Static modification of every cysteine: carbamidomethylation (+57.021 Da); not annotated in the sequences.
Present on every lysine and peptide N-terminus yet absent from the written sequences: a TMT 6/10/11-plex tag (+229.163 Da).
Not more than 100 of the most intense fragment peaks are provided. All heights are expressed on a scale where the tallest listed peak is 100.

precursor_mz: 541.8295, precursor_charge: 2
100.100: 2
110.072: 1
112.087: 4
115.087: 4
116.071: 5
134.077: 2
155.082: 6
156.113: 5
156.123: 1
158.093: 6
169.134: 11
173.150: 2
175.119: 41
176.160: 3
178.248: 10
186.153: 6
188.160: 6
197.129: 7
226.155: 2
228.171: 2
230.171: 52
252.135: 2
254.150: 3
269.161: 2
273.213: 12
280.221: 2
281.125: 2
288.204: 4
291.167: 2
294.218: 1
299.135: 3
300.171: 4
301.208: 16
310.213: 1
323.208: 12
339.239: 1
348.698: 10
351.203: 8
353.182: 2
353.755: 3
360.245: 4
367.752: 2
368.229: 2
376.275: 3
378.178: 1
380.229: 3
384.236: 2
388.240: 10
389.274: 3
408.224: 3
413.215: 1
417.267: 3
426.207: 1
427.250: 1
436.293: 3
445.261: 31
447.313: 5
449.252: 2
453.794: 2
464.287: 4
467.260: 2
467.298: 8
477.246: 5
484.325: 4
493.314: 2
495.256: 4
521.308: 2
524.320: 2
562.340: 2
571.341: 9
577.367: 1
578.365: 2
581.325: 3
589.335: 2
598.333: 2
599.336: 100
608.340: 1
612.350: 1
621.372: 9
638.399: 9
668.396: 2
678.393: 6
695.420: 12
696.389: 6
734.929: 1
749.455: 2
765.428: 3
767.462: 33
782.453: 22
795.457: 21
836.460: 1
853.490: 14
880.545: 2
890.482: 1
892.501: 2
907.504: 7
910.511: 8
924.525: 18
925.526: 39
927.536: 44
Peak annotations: {"y1": 175.119, "y2": 288.204, "y4": 484.325, "y6": 638.399, "y7": 695.420, "y8": 782.453, "b1": 301.208, "b2": 388.240, "b3": 445.261, "b5": 599.336, "b6": 696.389, "b7": 795.457, "y1-NH3": 158.093, "y4-NH3": 467.298, "y5-NH3": 524.320, "y6-NH3": 621.372, "y7-NH3": 678.393, "y8-NH3": 765.428, "b3-H2O": 427.250, "b5-H2O": 581.325, "a1": 273.213, "a2": 360.245, "a3": 417.267, "a5": 571.341, "a6": 668.396, "a7": 767.462, "internal GP": 155.082, "internal PV-CO": 169.134, "internal PV": 197.129, "internal PGP": 252.135, "internal GPV": 254.150, "internal SGPG": 299.135, "internal PVI": 310.213, "internal PGPV": 351.203, "internal PGPVI": 464.287, "imm(R-NH3)": 112.087, "intact tag": 230.171}
Rank 1: ASGPGPVIR
Assignment confidence: almost certain, 99%
Monoisotopic mass: 1081.6447 Da
Backbone bonds with an ion: 7 of 8
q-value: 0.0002
From protein: EZH inhibitory protein (EZHIP, Q86X51)
Position in protein: 228-236
Organism: Homo sapiens
Order not shown by the fragments: P4-G5

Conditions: The biological material was derived from Homo sapiens. Sample details: material: secretome (cell culture supernatant). Digestion enzyme: trypsin. Source instrument: Q Exactive.